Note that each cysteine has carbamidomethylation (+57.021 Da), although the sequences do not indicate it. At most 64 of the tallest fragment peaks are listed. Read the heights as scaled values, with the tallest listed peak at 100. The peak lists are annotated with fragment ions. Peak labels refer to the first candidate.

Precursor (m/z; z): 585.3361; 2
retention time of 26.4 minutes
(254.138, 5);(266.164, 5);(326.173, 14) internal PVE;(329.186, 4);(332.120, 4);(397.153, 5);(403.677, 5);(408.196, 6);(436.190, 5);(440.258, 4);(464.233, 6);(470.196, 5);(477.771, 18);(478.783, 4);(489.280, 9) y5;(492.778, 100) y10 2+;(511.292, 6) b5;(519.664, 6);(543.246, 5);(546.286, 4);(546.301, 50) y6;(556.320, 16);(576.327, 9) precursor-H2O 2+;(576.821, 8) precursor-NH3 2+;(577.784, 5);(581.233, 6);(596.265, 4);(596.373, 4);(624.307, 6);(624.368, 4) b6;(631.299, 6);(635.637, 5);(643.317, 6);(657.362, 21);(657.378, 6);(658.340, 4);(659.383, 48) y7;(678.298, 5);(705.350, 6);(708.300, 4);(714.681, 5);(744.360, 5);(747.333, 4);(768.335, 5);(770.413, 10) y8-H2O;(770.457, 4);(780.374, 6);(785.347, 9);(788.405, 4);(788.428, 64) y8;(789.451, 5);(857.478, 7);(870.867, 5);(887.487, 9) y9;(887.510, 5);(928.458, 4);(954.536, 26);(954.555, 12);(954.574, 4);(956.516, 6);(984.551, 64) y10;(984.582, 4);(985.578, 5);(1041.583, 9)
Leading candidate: GKPVEIGGSLGR [very high]
Mods: none | Molecular formula: C50H88N16O16 | Matched intensity: 55% | Bond coverage: 6 of 11 | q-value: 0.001 | Source protein: Glutamate dehydrogenase (NEF87_004432, A0ABY6HZ48) | Position in protein: 175-186 | Protein's organism: Candidatus Lokiarchaeum | Precursor neutral mass: 1168.658 Da

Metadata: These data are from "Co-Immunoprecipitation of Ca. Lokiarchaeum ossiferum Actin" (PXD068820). The sample analysed here came from Candidatus Lokiarchaeum ossiferum. Sample details: material: formaldehyde-crosslinked cell lysate; treatment: IgG beads (control); extract: immunoprecipitation, on-bead digest. Proteins were cut into peptides with trypsin. Source instrument: timsTOF HT.